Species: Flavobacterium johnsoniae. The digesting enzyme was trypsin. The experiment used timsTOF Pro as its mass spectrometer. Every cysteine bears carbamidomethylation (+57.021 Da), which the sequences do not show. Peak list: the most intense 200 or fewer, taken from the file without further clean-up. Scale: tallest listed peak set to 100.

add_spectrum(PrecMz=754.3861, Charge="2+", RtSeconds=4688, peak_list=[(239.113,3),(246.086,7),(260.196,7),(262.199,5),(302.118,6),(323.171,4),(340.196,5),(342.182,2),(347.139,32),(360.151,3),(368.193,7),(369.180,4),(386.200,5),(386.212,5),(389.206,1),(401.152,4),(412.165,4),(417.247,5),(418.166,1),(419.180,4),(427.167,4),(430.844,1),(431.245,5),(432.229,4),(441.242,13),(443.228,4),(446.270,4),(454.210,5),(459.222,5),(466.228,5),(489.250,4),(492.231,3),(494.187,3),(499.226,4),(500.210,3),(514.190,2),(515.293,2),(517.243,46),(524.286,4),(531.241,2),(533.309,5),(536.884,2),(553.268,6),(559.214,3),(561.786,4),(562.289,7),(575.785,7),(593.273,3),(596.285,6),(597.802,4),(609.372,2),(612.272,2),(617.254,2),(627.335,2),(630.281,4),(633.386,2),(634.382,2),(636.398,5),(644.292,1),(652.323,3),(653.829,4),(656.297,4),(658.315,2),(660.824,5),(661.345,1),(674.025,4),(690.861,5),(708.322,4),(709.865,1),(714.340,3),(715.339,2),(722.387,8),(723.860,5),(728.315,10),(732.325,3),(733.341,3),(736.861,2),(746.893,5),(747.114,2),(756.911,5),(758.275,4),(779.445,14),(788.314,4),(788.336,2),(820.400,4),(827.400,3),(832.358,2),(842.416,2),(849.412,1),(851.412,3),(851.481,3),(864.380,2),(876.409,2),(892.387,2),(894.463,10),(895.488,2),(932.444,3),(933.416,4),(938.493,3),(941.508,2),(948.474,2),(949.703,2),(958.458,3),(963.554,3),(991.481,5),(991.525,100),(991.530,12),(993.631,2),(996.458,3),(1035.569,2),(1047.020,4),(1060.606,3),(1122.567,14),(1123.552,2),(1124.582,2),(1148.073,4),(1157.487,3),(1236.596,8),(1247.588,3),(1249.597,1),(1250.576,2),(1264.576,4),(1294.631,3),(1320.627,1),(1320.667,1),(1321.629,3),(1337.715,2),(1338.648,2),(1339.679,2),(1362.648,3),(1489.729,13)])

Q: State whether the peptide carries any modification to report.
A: Modifications to report: none.

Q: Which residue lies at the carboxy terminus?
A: That is lysine (K).

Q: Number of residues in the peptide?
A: The peptide has 13 residues.

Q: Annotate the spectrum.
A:
y2+ 260.196
y3+ 446.270
y4+ 533.309
y6+ 779.445
y7+ 894.463
y8+ 991.525
y9+ 1122.567
y9++ 561.786
y10+ 1236.596
b4+ 386.200
b5+ 517.243
y4-H2O+ 515.293
y9-NH3++ 553.268
y11-NH3+ 1320.627
y11-NH3++ 660.824
y12-H2O++ 709.865
b4-H2O+ 368.193
b4-NH3+ 369.180
b5-H2O+ 499.226
b5-NH3+ 500.210
b6-H2O+ 596.285
a5+ 489.250
internal TNM 347.139
internal PDFV 459.222

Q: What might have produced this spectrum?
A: AVTNMPDFVSWIK - 99%

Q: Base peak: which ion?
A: The signal at m/z 991.525 corresponds to y8+, namely the last 8 residues (PDFVSWIK), charge 1+.

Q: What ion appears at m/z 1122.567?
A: The peak at m/z 1122.567 comes from y9+, that is, the last 9 residues (MPDFVSWIK), charge 1+.

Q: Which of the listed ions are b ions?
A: b4 and b5.

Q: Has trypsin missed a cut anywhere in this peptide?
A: Zero missed sites.